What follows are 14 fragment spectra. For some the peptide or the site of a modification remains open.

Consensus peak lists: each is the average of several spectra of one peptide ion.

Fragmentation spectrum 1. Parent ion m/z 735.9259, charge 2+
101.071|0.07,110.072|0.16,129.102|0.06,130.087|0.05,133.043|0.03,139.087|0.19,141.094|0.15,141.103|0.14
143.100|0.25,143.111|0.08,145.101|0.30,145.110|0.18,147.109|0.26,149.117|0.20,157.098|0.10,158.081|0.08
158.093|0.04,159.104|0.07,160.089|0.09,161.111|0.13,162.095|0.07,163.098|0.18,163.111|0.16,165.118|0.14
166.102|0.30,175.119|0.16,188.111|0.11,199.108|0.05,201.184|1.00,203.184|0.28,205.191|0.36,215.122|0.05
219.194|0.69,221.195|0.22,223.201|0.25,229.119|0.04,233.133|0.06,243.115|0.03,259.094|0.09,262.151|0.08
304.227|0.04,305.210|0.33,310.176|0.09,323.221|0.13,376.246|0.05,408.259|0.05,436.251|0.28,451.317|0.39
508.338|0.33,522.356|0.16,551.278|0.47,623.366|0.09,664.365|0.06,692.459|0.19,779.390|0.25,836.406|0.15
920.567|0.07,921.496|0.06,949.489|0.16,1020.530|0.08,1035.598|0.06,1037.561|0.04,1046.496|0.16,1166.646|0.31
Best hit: [+304.2054]-MDLDGLAK[+304.2054] (99%)
Chemical formula: C50[13C]14H111N15[15N]2O19S
Marked peaks: 305.210: intact tag, 408.259: a1, 436.251: b1, 451.317: y1, 522.356: y2, 551.278: b2, 664.365: b3, 692.459: y4, 779.390: b4, 836.406: b5, 920.567: y6, 921.496: a6, 949.489: b6, 1020.530: b7, 1035.598: y7

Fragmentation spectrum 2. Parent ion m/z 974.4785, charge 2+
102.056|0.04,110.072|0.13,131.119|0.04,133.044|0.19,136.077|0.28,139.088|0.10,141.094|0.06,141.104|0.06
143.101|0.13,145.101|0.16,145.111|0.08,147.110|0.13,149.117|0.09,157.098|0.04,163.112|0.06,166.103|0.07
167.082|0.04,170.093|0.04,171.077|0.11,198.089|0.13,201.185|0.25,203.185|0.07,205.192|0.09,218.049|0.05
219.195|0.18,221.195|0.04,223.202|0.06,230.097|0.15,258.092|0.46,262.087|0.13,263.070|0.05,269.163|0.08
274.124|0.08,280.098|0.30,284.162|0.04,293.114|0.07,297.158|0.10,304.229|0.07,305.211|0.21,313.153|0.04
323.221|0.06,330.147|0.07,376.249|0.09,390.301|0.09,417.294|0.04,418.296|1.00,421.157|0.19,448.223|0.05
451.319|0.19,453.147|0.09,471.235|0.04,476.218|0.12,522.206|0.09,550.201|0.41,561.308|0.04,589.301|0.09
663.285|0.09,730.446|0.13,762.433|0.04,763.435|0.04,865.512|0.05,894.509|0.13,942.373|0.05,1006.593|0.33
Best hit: [+304.2054]-LPGSAYIPC[+57.0215]YEIC[+57.0215]T (90%)
Chemical formula: C80[13C]7H134N19[15N]O26S2
Marked peaks: 102.056: y1-H2O, 133.044: imm C(cam), 136.077: imm Y, 262.087: y2-H2O, 280.098: y2, 305.211: intact tag, 313.153: PGSA internal, 390.301: a1, 418.296: b1, 421.157: PC[+57.0215]Y internal, 453.147: C[+57.0215]YE internal, 476.218: PGSAY internal, 550.201: PC[+57.0215]YE internal, 589.301: PGSAYI internal, 663.285: PC[+57.0215]YEI internal, 730.446: b5, 942.373: y7, 1006.593: b7

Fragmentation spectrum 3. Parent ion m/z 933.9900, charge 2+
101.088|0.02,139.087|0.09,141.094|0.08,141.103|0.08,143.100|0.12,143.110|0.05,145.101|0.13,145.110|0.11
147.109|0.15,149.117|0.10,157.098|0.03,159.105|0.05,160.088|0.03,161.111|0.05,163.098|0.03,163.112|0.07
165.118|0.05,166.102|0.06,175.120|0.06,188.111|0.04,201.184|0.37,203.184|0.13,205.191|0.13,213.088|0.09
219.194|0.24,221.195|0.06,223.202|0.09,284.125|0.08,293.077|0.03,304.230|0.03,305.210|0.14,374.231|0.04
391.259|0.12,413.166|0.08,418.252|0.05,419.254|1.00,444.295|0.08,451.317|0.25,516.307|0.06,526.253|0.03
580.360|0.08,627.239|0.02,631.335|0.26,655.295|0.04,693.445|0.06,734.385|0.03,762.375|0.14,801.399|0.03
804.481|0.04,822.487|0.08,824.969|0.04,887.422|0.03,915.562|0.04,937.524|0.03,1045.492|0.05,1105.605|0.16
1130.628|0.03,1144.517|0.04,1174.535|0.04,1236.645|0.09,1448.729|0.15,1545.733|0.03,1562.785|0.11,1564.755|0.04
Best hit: [+304.2054]-NPDMPADELEK[+304.2054] (99%)
Chemical formula: C66[13C]14H131N19[15N]2O27S
Marked peaks: 213.088: PD internal, 284.125: PAD internal, 305.210: intact tag, 391.259: a1, 413.166: PADE internal, 419.254: b1, 451.317: y1, 516.307: b2, 526.253: PADEL internal, 580.360: y2, 627.239: PDMPAD internal, 631.335: b3, 655.295: PADELE internal, 693.445: y3, 734.385: a4, 762.375: b4, 804.481: y4-H2O, 822.487: y4, 1045.492: b7, 1105.605: y7, 1174.535: b8, 1236.645: y8, 1448.729: y10

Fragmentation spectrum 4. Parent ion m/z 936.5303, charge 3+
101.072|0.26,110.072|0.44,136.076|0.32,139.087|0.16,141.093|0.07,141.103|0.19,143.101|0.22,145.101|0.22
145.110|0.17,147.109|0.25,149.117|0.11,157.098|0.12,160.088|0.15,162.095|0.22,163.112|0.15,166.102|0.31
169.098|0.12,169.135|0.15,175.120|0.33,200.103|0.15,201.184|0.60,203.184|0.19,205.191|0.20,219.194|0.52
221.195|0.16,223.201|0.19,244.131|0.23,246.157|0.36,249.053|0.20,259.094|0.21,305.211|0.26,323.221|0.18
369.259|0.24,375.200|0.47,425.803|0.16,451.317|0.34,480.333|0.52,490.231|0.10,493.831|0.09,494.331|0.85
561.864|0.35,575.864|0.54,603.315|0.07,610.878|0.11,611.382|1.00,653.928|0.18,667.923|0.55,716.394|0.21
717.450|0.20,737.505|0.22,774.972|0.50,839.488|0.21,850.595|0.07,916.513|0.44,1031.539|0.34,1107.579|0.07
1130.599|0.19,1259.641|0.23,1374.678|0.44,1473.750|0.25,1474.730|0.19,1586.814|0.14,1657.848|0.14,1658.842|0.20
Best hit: [+304.2054]-K[+304.2054]LHYALVDEVDSILIDEAR (99%)
Chemical formula: C112[13C]14H207N31[15N]2O38
Marked peaks: 110.072: imm H, 136.076: imm Y, 175.120: y1, 246.157: y2, 305.211: intact tag, 369.259: b1^2, 375.200: y3, 425.803: b2^2, 490.231: y4, 494.331: b3^2, 575.864: b4^2, 603.315: y5, 611.382: b5^2, 667.923: b6^2, 716.394: y6, 717.450: b7^2, 737.505: b1, 774.972: b8^2, 839.488: b9^2, 850.595: b2, 916.513: y8, 1031.539: y9, 1130.599: y10, 1259.641: y11, 1374.678: y12, 1473.750: y13, 1474.730: y13 M+1, 1586.814: y14, 1657.848: y15, 1658.842: y15 M+1

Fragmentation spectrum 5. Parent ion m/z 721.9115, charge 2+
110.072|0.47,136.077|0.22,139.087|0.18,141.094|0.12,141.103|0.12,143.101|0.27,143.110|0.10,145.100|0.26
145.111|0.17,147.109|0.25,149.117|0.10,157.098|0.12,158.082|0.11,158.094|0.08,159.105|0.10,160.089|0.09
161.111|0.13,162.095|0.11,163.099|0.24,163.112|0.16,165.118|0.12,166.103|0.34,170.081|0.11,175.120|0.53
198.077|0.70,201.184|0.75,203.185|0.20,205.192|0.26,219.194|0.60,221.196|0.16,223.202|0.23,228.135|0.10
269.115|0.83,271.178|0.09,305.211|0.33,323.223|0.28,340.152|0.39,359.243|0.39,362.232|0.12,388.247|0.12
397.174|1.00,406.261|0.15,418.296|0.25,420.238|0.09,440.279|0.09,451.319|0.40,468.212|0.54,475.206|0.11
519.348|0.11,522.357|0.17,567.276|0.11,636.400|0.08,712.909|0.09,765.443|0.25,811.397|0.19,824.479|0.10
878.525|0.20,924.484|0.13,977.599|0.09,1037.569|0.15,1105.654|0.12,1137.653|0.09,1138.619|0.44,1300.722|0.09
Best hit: [+304.2054]-TLISSYDAIR (90%)
Chemical formula: C57[13C]7H107N16[15N]O20
Marked peaks: 136.077: imm Y, 158.094: y1-NH3, 175.120: y1, 271.178: y2-NH3, 305.211: intact tag, 359.243: y3, 406.261: b1, 519.348: b2, 712.909: prec-H2O^2, 811.397: y7, 924.484: y8, 1037.569: y9

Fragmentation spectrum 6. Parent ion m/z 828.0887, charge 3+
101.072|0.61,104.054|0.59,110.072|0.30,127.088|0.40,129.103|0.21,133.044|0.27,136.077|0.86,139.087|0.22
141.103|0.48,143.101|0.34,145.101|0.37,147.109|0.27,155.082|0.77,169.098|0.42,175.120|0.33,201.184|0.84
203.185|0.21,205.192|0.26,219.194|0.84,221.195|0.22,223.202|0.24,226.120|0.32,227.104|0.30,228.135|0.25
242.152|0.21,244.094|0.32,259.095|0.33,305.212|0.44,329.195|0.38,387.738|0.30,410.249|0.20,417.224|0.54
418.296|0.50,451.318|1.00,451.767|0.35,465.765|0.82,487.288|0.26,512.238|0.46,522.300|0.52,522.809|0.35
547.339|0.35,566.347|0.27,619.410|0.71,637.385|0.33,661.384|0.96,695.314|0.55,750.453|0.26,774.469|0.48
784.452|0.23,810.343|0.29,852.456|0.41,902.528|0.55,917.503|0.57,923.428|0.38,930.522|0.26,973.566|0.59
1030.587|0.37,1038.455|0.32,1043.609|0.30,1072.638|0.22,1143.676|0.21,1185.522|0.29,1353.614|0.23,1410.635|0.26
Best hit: [+304.2054]-LENLQAVGPAFDLDYDQNR (99%)
Chemical formula: C102[13C]7H168N29[15N]O36
Marked peaks: 101.072: imm Q, 136.077: imm Y, 175.120: y1, 226.120: GPA internal, 228.135: AVG internal, 305.212: intact tag, 417.224: y3, 418.296: b1, 547.339: b2, 661.384: b3, 695.314: y5, 774.469: b4, 810.343: y6, 902.528: b5, 923.428: y7, 973.566: b6, 1038.455: y8, 1072.638: b7, 1185.522: y9, 1353.614: y11, 1410.635: y12

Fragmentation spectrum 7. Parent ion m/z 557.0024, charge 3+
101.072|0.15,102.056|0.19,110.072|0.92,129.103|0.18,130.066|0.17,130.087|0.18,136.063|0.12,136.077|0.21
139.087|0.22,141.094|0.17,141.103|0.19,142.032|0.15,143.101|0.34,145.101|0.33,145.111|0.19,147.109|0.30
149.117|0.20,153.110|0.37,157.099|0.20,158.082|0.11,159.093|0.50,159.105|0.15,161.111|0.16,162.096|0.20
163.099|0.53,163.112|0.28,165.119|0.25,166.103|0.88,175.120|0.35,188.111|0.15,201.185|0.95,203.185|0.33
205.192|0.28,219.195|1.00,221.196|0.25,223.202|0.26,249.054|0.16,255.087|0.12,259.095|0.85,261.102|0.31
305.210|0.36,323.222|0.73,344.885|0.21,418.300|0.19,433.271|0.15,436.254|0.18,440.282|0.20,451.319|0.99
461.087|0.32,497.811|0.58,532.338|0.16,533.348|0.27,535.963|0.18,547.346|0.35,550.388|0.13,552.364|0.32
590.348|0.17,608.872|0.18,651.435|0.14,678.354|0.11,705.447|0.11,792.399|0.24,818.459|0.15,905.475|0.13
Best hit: [+304.2054]-MNQNLLVTK[+304.2054] (90%)
Chemical formula: C59[13C]14H129N19[15N]2O20S
Marked peaks: 101.072: imm Q, 305.210: intact tag, 436.254: b1, 451.319: y1, 552.364: y2, 651.435: y3, 678.354: b3, 792.399: b4, 905.475: b5

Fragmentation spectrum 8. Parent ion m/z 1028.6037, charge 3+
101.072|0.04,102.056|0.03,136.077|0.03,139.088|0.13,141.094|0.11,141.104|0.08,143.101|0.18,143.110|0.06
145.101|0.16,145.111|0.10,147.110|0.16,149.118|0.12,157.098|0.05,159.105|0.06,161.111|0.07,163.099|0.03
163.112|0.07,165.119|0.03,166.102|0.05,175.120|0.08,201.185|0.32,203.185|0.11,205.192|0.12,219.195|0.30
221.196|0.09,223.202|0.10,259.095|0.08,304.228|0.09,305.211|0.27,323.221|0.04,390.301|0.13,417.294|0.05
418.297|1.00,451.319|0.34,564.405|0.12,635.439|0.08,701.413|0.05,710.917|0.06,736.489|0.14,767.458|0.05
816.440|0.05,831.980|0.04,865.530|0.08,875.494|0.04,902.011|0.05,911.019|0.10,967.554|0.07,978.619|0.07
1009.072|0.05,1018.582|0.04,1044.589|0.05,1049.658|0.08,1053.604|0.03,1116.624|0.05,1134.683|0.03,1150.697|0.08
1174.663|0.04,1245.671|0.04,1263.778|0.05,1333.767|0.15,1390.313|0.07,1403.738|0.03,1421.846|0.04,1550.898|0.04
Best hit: [+304.2054]-LPADDK[+304.2054]TAIESALTALETALK[+304.2054] (99%)
Chemical formula: C116[13C]21H235N32[15N]3O43
Marked peaks: 102.056: imm E, 305.211: intact tag, 390.301: a1, 418.297: b1, 451.319: y1, 564.405: y2, 635.439: y3, 701.413: b4, 710.917: b8^2, 736.489: y4, 767.458: b9^2, 816.440: b5, 831.980: b10^2, 865.530: y5, 875.494: b11^2, 902.011: b12-H2O^2, 911.019: b12^2, 967.554: b13^2, 978.619: y6, 1009.072: b14-H2O^2, 1044.589: b15-H2O^2, 1049.658: y7, 1053.604: b15^2, 1134.683: y16^2, 1150.697: y8, 1174.663: b17^2, 1263.778: y9, 1333.767: y20^2, 1421.846: y11, 1550.898: y12

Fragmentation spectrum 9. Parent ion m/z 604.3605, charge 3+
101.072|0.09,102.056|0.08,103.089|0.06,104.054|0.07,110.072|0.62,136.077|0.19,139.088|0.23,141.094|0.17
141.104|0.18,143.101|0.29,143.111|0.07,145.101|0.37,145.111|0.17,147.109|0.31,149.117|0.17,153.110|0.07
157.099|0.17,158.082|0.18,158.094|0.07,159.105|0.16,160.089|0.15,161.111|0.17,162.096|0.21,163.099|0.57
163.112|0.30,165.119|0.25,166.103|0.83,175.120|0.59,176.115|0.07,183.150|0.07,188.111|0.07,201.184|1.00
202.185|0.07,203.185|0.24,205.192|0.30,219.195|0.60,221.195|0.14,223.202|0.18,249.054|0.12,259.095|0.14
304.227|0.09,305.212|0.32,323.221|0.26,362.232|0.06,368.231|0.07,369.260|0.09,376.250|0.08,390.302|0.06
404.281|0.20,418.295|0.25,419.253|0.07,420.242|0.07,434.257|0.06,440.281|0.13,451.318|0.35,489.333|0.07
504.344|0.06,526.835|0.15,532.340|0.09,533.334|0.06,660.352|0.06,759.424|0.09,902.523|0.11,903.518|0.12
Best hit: [+304.2054]-K[+304.2054]SLDVMGSPIR (90%)
Chemical formula: C65[13C]14H139N21[15N]2O22S
Marked peaks: 104.054: imm M, 158.094: y1-NH3, 175.120: y1, 305.212: intact tag, 368.231: y3-NH3, 369.260: b1^2, 526.835: b4^2, 660.352: y6, 759.424: y7

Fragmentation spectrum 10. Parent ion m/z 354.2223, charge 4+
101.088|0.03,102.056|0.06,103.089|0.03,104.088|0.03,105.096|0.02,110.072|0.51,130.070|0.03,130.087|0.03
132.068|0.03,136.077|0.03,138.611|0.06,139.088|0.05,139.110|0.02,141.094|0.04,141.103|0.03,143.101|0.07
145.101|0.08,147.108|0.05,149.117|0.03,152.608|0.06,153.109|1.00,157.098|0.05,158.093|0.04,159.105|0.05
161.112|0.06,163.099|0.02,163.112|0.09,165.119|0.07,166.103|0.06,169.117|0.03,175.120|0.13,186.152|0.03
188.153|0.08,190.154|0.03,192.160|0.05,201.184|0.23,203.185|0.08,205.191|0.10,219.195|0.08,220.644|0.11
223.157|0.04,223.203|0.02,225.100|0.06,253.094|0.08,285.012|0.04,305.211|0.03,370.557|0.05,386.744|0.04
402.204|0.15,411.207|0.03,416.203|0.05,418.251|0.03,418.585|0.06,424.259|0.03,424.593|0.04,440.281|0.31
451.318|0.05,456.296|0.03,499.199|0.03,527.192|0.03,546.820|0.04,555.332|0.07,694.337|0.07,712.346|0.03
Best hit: [+304.2054]-LFAAAGQK[+304.2054] (60%)
Marked peaks: 305.211: intact tag, 451.318: y1

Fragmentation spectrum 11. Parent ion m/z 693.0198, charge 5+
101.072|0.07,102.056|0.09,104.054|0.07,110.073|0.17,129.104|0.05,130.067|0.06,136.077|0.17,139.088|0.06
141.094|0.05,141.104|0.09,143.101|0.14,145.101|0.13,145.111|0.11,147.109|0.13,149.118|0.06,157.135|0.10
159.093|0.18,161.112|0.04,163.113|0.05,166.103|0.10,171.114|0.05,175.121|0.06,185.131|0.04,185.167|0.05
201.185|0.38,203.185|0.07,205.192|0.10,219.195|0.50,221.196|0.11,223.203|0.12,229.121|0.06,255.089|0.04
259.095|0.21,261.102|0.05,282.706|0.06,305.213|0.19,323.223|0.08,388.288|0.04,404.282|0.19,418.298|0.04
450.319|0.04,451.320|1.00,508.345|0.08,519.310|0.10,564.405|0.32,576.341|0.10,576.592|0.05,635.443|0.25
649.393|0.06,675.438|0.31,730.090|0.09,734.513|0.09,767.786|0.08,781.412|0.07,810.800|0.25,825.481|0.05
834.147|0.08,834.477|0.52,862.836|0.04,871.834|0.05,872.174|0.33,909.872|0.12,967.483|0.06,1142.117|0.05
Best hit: [+304.2054]-VDFDADK[+304.2054]LK[+304.2054]ENLEALLVALK[+304.2054] (99%)
Chemical formula: C130[13C]28H266N36[15N]4O44
Marked peaks: 102.056: imm E, 157.135: AL-CO internal, 171.114: VA internal, 185.131: AL internal, 282.706: y2^2, 305.213: intact tag, 404.282: b1, 451.320: y1, 519.310: b2, 564.405: y2, 635.443: y3, 675.438: LK[+304.2054]E internal, 730.090: b11^3, 734.513: y4, 767.786: b12^3, 781.412: b4, 810.800: b13^3, 834.477: b14^3, 872.174: b15^3, 909.872: b16^3, 967.483: b6

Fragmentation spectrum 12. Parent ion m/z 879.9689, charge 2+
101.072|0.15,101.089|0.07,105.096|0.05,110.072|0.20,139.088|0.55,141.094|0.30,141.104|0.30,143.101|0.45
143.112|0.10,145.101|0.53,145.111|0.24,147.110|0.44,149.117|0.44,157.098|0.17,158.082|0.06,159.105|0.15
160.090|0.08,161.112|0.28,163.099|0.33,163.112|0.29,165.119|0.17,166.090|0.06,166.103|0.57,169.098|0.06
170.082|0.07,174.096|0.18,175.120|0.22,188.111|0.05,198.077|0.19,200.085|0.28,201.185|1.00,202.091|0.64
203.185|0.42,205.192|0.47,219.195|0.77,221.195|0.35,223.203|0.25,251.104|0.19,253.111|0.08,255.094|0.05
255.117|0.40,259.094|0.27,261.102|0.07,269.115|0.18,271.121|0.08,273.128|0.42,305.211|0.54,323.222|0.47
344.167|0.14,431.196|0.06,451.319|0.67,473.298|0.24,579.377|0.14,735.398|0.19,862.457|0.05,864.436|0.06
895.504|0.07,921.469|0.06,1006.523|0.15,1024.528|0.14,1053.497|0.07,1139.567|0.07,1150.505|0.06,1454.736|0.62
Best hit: [+304.2054]-PAFDEGMQQK[+304.2054] (90%)
Chemical formula: C63[13C]14H123N19[15N]2O23S
Marked peaks: 101.072: imm Q, 305.211: intact tag, 451.319: y1, 473.298: b2, 579.377: y2, 735.398: b4, 864.436: b5, 895.504: y5, 921.469: b6, 1006.523: y6-H2O, 1024.528: y6, 1139.567: y7

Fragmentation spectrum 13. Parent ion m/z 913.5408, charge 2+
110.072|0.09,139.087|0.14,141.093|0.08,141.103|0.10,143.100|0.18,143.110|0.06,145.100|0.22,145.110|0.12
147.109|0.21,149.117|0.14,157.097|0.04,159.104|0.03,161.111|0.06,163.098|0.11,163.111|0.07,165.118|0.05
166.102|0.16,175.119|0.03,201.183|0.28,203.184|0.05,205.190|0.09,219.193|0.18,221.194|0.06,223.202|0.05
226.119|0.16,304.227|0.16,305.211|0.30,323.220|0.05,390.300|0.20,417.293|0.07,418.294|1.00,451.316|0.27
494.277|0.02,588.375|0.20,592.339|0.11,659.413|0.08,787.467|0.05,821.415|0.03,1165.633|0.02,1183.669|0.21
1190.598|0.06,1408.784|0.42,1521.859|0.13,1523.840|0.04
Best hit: [+304.2054]-LPQPVAEQAHK[+304.2054] (99%)
Chemical formula: C68[13C]14H136N22[15N]2O22
Marked peaks: 110.072: imm H, 226.119: PQ internal, 305.211: intact tag, 390.300: a1, 418.294: b1, 451.316: y1, 494.277: y6^2, 588.375: y2, 592.339: y8^2, 659.413: y3, 787.467: y4, 1183.669: y8, 1408.784: y10

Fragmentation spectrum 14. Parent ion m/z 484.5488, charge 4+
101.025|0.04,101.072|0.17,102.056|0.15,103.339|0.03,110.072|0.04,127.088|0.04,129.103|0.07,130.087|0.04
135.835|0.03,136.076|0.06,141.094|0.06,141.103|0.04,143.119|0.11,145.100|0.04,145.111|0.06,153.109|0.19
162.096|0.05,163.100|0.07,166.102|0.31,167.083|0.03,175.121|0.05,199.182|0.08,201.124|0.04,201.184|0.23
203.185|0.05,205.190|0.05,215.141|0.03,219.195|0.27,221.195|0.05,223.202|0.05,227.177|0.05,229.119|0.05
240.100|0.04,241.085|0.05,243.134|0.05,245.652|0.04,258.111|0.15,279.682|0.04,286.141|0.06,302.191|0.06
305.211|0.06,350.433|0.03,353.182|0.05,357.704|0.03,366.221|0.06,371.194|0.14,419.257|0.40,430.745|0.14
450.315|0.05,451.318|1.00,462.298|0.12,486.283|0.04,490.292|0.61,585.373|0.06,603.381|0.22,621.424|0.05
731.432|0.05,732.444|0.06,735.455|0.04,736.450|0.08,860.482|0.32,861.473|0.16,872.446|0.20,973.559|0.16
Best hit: [+304.2054]-NALQELIIDGIK[+304.2054] (99%)
Chemical formula: C73[13C]14H151N21[15N]2O25
Marked peaks: 101.072: imm Q, 102.056: imm E, 199.182: LI-CO internal, 201.124: ID-CO internal, 215.141: EL-CO internal, 227.177: LI internal, 229.119: ID internal, 240.100: QE-H2O internal, 243.134: EL internal, 258.111: QE internal, 286.141: IDG internal, 305.211: intact tag, 353.182: LQE-H2O internal, 371.194: LQE internal, 419.257: b1, 451.318: y1, 462.298: a2, 490.292: b2, 585.373: b3-H2O, 603.381: b3, 621.424: y3, 731.432: b4, 736.450: y4, 860.482: b5, 861.473: b5 M+1, 973.559: b6

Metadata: The sample derives from Escherichia coli. Fragmentation: HCD.